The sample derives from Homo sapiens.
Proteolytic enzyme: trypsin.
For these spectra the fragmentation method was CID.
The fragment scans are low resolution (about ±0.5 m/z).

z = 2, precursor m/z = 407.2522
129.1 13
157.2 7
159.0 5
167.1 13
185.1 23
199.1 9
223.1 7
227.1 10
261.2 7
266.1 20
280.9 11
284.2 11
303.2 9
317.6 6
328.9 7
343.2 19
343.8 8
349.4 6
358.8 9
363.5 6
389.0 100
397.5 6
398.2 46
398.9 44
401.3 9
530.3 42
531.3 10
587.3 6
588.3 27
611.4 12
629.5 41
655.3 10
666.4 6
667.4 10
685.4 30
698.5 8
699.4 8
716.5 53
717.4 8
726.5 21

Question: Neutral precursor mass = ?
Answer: The neutral mass is 812.490 Da, from (m/z − 1.00728) × 2.

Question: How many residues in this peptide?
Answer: It contains 8 residues.

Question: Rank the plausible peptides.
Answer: PSVLRGGK (0.99)

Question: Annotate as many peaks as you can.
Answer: y(1)-H2O (129.1), a(2) (157.2), b(2)-H2O (167.1), b(2) (185.1), y(3) (261.2), b(3)-H2O (266.1), b(3) (284.2), y(7)++ (358.8), b(4) (397.5), parent-H2O++ (398.2), y(5) (530.3), y(5) isotope (531.3), y(6)-H2O (611.4), y(6) (629.5), b(7) (667.4), y(7)-H2O (698.5), y(7) (716.5), y(7) isotope (717.4)